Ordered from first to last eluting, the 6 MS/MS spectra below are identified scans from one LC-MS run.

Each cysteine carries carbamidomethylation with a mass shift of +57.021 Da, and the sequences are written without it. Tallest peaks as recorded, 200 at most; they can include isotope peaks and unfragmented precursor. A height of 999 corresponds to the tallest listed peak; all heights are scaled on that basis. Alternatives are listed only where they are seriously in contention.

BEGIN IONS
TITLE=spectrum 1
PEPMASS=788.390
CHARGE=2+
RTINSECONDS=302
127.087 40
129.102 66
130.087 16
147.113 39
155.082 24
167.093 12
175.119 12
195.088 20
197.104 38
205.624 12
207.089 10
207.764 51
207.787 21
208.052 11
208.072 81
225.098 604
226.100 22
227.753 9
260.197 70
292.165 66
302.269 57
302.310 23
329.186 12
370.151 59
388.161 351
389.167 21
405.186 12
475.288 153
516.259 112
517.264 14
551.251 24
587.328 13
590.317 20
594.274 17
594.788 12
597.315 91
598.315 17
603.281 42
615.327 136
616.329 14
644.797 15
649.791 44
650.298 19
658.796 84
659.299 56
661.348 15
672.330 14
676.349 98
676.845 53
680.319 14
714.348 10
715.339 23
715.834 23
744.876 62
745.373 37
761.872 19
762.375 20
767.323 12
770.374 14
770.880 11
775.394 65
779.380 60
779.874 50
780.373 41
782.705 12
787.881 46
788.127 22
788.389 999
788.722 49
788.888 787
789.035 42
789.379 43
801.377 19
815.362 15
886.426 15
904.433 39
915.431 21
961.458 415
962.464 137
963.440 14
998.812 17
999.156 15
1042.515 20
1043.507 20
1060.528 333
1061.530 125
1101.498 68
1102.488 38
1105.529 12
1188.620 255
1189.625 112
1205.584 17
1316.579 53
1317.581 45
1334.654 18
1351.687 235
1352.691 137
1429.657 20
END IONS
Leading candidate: SHYKVGENADSQIK
Confidence in the match: firm
Peak identities:
788.389,precursor^2
788.888,precursor^2 iso1
225.098,b2
961.458,y9
388.161,b3
1060.528,y10
1188.620,y11
1351.687,y12
475.288,y4
962.464,y9 iso1
1352.691,y12 iso1
615.327,b5
1061.530,y10 iso1
1189.625,y11 iso1
516.259,b4
676.349,y12^2
597.315,b5-18
658.796,b12^2
260.197,y2
1101.498,b10
292.165,YK internal
129.102,y1-18
775.394,y7
744.876,y13^2
779.380,precursor-18^2
370.151,b3-18
659.299,b12^2 iso1
1316.579,b12
676.845,y12^2 iso1
1317.581,b12 iso1
649.791,b12-18^2
904.433,y8
147.113,y1
197.104,a2
745.373,y13^2 iso1
551.251,b10^2
715.339,b13^2
715.834,b13^2 iso1
226.100,b2 iso1
389.167,b3 iso1
915.431,b8
590.317,y5
1042.515,y10-18
1429.657,b13
650.298,b12-18^2 iso1
1334.654,y12-17
598.315,b5-18 iso1
130.087,y1-17
661.348,y6
886.426,y8-18
517.264,b4 iso1
616.329,b5 iso1
587.328,a5
207.089,b2-18

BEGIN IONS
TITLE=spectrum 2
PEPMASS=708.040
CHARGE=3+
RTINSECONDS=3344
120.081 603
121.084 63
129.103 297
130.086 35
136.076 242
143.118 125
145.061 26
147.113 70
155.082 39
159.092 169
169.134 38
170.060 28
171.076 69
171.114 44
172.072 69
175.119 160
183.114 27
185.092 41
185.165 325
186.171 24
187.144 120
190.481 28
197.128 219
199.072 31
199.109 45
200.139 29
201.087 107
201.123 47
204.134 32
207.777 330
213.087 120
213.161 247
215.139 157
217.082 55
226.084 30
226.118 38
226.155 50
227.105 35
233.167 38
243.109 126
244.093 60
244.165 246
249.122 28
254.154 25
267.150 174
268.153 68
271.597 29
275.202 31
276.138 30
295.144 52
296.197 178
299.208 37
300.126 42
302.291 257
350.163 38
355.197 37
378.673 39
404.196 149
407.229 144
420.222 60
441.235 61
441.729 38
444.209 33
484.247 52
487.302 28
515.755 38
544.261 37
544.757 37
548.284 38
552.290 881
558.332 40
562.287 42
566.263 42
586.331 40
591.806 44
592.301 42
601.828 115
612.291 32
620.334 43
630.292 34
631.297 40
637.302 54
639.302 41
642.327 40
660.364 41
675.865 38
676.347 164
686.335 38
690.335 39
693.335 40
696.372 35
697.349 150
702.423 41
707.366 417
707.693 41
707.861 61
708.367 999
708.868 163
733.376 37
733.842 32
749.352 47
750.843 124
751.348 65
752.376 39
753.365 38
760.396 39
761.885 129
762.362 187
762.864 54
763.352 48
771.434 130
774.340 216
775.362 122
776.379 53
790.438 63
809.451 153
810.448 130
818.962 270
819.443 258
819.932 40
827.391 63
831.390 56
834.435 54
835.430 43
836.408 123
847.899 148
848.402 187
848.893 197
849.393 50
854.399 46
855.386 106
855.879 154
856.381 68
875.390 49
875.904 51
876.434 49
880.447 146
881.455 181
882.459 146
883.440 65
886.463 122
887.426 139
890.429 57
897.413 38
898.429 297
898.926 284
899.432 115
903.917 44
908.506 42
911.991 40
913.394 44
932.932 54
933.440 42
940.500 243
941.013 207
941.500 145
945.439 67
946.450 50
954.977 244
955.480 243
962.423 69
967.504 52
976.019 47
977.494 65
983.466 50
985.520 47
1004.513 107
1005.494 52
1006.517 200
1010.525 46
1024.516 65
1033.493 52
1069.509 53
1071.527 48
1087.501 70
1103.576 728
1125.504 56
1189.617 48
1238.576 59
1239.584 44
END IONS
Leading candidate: NGAGWGPEREAIINLATQPK
Confidence in the match: good
Peak identities:
129.103,y1-18
818.962,y15^2
244.165,y2
940.500,y17^2
159.092,Imm-W
676.347,b13^2
771.434,y7
243.109,b3
147.113,y1
172.072,b2
790.438,y14^2
1238.576,b12
1125.504,b11
967.504,y18-17^2
226.155,y2-18
976.019,y18^2
1239.584,b12 iso1
300.126,b4
911.991,y16^2
355.197,y3-17
130.086,y1-17
226.084,b3-17
Probable co-eluting peptide: LTVPGLSENVPYK (2+, m/z 708.89): b2 215.139, y3 407.229, y7 836.408, y9 1006.517, y10 1103.576

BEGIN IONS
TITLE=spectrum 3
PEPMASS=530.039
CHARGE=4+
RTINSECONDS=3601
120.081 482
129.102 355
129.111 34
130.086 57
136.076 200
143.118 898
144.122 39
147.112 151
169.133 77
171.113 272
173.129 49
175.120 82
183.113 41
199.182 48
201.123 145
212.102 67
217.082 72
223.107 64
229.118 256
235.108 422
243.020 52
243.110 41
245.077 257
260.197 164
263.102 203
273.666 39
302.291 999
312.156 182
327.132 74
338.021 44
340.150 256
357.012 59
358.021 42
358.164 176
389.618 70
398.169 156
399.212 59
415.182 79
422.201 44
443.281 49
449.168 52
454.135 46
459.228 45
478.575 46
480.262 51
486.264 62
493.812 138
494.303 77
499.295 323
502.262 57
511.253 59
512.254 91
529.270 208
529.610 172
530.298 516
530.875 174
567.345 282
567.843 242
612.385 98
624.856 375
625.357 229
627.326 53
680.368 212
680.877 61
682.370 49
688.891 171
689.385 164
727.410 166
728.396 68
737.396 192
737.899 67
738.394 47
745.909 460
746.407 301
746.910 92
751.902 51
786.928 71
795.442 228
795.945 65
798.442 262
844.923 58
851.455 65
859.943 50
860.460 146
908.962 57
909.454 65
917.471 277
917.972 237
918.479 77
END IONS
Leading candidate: GLIDEVNQDFTNRINKLK
Confidence in the match: firm
Peak identities:
143.118,a2
120.081,Imm-F
745.909,y12^2
235.108,DF-28 internal
624.856,y10^2
129.102,y1-18
746.407,y12^2 iso1
567.345,y9^2
917.471,y15^2
171.113,b2
245.077,DE internal
229.118,ID internal
340.150,IDE-18 internal
567.843,y9^2 iso1
917.972,y15^2 iso1
625.357,y10^2 iso1
795.442,y13^2
680.368,y11-17^2
263.102,DF internal
737.396,y12-17^2
358.164,IDE internal
688.891,y11^2
260.197,y2
147.112,y1
201.123,ID-28 internal
493.812,y8^2
746.910,y12^2 iso2
918.479,y15^2 iso2
217.082,DE-28 internal
786.928,y13-17^2
737.899,y12-17^2 iso1
851.455,y14-17^2
795.945,y13^2 iso1
130.086,y1-17
908.962,y15-17^2
627.326,b6
443.281,y7^2
738.394,y12-17^2 iso2
243.110,NQ internal
144.122,a2 iso1

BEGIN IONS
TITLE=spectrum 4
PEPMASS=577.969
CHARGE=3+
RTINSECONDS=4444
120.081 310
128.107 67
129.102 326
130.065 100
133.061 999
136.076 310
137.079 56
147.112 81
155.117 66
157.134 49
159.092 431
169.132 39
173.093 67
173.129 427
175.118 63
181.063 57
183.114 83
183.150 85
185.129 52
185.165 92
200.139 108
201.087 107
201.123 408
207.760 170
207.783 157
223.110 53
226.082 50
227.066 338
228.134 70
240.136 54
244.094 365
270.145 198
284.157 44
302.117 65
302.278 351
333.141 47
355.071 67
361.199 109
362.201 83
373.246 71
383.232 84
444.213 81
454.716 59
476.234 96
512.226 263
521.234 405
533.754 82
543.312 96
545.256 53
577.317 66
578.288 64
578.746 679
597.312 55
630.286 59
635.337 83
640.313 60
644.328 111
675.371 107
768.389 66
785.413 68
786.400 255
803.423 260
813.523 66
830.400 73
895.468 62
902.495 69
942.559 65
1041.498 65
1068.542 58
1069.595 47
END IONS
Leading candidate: VTSIQDWVQKTIAEN
Confidence in the match: firm
Peak identities:
133.061,y1
159.092,Imm-W
173.129,a2
201.123,b2
244.094,y2-18
803.423,y7
786.400,y7-17
270.145,b3-18
644.328,b6
200.139,VQ-28 internal
675.371,y6
201.087,AE internal
383.232,b4-18
635.337,b11-17^2
183.114,b2-18
830.400,b7
228.134,VQ internal
902.495,y8
785.413,y7-18
173.093,AE-28 internal
185.129,IA internal
157.134,IA-28 internal
333.141,y3

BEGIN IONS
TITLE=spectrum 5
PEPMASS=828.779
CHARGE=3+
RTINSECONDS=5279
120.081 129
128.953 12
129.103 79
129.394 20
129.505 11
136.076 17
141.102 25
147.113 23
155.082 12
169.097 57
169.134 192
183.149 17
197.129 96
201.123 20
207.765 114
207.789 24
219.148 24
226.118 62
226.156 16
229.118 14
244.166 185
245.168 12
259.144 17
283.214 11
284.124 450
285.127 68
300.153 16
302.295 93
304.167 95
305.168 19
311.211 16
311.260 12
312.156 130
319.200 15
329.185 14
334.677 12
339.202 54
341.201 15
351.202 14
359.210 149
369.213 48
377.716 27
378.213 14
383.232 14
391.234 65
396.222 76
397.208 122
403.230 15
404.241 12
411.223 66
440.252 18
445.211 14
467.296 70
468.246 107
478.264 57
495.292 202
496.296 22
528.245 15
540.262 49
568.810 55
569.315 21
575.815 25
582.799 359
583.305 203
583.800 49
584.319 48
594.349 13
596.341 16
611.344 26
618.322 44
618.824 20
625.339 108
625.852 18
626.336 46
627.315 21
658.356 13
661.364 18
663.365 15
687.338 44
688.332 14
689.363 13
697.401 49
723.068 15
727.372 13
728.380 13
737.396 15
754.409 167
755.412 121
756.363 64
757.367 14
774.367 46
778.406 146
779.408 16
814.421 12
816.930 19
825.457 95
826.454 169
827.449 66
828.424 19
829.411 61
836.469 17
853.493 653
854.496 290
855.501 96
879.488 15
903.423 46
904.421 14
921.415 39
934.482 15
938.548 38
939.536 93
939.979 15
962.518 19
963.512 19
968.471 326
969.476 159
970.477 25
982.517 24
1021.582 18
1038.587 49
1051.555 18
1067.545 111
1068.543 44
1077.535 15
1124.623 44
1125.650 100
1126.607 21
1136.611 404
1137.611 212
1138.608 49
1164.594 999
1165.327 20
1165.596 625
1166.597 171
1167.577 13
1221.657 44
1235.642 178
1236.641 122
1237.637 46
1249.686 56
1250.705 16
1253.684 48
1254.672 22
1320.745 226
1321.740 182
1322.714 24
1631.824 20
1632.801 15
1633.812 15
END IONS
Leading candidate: KMVPGALGVPADLAPVDVEFSFPK
Confidence in the match: firm
Peak identities:
1164.594,y10
853.493,b9
1165.596,y10 iso1
284.124,PAD internal
1136.611,b12
582.799,y10^2
968.471,y8
854.496,b9 iso1
1320.745,b14
1137.611,b12 iso1
583.305,y10^2 iso1
495.292,PGALGV internal
169.134,VP-28 internal
244.166,y2
1321.740,b14 iso1
1235.642,y11
1166.597,y10 iso2
969.476,y8 iso1
359.210,b3
312.156,PVD internal
120.081,Imm-F
1236.641,y11 iso1
397.208,PADL internal
1067.545,y9
625.339,y5
468.246,PADLA internal
197.129,VP internal
855.501,b9 iso2
304.167,y5-18^2
129.103,y1-18
396.222,PGALG internal
285.127,PAD internal iso1
411.223,PVDV internal
391.234,y3
226.118,PGA internal
478.264,y4
169.097,PA internal
1249.686,b13
568.810,b12^2
339.202,PGAL internal
697.401,b7
1138.608,b12 iso2
540.262,PVDVE internal
584.319,b6
1237.637,y11 iso2
687.338,PVDVEF internal
1068.543,y9 iso1
618.322,y11^2
377.716,b8^2
141.102,PA-28 internal
970.477,y8 iso2
147.113,y1
496.296,PGALGV internal iso1
569.315,b12^2 iso1
201.123,DL-28 internal
1631.824,y15
618.824,y11^2 iso1
1021.582,b11
836.469,b9-17
226.156,y2-18
300.153,ADL internal
341.201,b3-18
737.396,b8-17
378.213,b8^2 iso1
229.118,DL internal
245.168,y2 iso1
155.082,PG internal

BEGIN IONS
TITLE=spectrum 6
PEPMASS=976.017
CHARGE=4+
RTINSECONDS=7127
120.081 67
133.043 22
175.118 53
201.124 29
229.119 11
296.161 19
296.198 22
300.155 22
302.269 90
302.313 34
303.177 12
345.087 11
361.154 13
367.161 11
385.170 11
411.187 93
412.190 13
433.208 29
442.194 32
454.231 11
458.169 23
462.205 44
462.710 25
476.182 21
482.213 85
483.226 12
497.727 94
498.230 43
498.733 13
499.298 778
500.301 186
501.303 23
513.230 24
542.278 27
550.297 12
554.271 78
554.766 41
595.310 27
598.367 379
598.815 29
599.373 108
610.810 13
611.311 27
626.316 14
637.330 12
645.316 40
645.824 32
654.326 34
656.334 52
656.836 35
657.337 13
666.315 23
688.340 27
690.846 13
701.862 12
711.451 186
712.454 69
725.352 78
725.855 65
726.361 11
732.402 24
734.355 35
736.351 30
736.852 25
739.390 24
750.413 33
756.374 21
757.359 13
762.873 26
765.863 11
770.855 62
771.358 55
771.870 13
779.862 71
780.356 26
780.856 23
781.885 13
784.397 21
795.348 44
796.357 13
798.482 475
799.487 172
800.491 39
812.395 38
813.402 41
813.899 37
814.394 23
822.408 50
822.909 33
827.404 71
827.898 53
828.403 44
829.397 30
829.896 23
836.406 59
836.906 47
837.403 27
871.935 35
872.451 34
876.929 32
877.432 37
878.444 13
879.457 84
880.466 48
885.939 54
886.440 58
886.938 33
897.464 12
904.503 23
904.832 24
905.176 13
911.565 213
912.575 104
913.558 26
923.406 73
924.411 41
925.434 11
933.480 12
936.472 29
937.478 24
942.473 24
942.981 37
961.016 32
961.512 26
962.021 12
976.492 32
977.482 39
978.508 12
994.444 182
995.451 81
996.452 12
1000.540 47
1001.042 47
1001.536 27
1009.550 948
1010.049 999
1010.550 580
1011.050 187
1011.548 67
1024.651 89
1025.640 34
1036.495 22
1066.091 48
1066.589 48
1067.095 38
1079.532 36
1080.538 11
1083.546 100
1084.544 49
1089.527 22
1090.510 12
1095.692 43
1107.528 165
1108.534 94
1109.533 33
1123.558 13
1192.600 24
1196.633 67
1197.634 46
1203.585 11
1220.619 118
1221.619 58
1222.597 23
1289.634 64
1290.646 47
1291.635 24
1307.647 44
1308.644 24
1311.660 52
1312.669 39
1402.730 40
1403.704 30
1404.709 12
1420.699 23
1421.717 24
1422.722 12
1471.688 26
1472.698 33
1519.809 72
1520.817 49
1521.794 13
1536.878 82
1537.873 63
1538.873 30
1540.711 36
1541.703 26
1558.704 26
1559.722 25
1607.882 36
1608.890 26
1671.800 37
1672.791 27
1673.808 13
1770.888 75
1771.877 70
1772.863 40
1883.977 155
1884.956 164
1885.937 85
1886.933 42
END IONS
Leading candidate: GELLHSLEGFLDCSLVLPPTDAPSEQALLSLVPVQR
Confidence in the match: firm
Peak identities:
1010.049,y19^2 iso1
1009.550,y19^2
499.298,y4
1010.550,y19^2 iso2
798.482,y7
598.367,y5
911.565,y8
1011.050,y19^2 iso3
500.301,y4 iso1
711.451,y6
799.487,y7 iso1
1883.977,b17
599.373,y5 iso1
912.575,y8 iso1
1083.546,b10
411.187,PPTD internal
1024.651,y9
879.457,b8
1536.878,y14
1770.888,b16
779.862,b14^2
827.404,b15-18^2
1771.877,b16 iso1
712.454,y6 iso1
120.081,Imm-F
1196.633,b11
1537.873,y14 iso1
770.855,b14-18^2
836.406,b15^2
886.440,b16^2 iso1
771.358,b14-18^2 iso1
885.939,b16^2
175.118,y1
827.898,b15-18^2 iso1
656.334,b12^2
1311.660,b12
1084.544,b10 iso1
1066.091,y20^2
880.466,b8 iso1
1066.589,y20^2 iso1
1001.042,y19-18^2 iso1
1000.540,y19-18^2
836.906,b15^2 iso1
1197.634,b11 iso1
828.403,b15-18^2 iso2
1095.692,y10
800.491,y7 iso2
1312.669,b12 iso1
1067.095,y20^2 iso2
942.981,b17^2 iso1
1671.800,b15
877.432,b16-18^2 iso1
1540.711,b14-18
656.836,b12^2 iso1
1472.698,b13 iso1
886.938,b16^2 iso2
750.413,b7
876.929,b16-18^2
961.016,y18^2
442.194,PSEQ internal
736.351,b13^2
1538.873,y14 iso2
433.208,GFLD internal
598.815,b11^2
936.472,b9
201.124,SL internal
542.278,b10^2
837.403,b15^2 iso2
1672.791,b15 iso1
1001.536,y19-18^2 iso2
1471.688,b13
1558.704,b14
1541.703,b14-18 iso1
961.512,y18^2 iso1
736.852,b13^2 iso1
942.473,b17^2
513.230,PSEQA internal
937.478,b9 iso1
732.402,b7-18
1222.597,b23-18^2
501.303,y4 iso2
296.198,VPV internal
133.043,Imm-C(cam)
300.155,b3
476.182,LDCS internal
296.161,PPT internal
626.316,PSEQAL internal
412.190,PPTD internal iso1
657.337,b12^2 iso2
361.154,CSL internal
962.021,y18^2 iso2
933.480,b17-18^2
550.297,b5
637.330,b6
303.177,y2
385.170,PTDA internal
229.119,LD internal

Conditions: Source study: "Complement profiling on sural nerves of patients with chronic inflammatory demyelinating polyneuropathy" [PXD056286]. Material from Homo sapiens was analysed. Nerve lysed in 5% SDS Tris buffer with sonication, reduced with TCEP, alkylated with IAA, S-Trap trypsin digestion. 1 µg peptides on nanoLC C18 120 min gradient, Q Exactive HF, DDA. The peptides result from digestion with trypsin. Fragmentation by HCD; spectra measured on Q Exactive HF.